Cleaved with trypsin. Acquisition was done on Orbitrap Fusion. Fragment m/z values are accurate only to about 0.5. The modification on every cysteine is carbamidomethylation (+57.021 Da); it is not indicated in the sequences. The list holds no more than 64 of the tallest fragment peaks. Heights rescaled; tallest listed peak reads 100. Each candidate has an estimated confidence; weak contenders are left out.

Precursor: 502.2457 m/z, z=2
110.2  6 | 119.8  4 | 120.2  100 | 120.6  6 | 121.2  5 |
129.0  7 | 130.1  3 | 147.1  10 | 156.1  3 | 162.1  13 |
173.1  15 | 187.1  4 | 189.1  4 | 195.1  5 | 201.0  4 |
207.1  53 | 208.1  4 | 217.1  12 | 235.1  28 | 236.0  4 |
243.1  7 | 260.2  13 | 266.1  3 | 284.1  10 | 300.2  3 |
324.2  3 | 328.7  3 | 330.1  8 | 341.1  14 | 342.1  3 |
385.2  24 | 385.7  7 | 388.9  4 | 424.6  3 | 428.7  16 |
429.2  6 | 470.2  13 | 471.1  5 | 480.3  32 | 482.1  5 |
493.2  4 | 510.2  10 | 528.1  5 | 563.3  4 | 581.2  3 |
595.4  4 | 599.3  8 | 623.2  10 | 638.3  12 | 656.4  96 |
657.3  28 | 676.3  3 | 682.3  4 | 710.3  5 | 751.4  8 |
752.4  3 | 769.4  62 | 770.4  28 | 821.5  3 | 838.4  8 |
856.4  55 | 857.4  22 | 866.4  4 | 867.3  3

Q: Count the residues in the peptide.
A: It has 9 residues.

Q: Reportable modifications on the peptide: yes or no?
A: No, none.

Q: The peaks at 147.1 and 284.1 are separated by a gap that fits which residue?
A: The peaks are 137.0 apart, matching histidine (H) with residue mass 137.1.

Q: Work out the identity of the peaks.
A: y1+ +K at 147.1, y2+ +H at 284.1, y3+ +G at 341.1, y4+ +E at 470.2, y5+ +E at 599.3, y5++ at 300.2, y6+ +G at 656.4, y6++ at 328.7, y7+ +L at 769.4, y7++ at 385.2, y8+ +S at 856.4, y8++ at 428.7, b2+ +FS at 235.1, b8+ at 857.4, y1-H2O+ at 129.0, y2-H2O+ at 266.1, y3-NH3+ at 324.2, y5-H2O+ at 581.2, y6-H2O+ at 638.3, y7-H2O+ at 751.4, y8-H2O+ at 838.4, b2-H2O+ at 217.1, b3-H2O+ at 330.1, a2+ at 207.1, imm. H at 110.2, y4+ 13C at 471.1, y6+ 13C at 657.3, y7+ 13C at 770.4

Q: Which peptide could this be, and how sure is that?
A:
#1 FSLGEEGHK: 0.99

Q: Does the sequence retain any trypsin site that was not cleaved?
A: None present.

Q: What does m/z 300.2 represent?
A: At m/z 300.2: y5++, corresponding to the last 5 residues (EEGHK), charge 2+.

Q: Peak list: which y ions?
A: y1, y2, y3, y4, y5, y6, y7 and y8.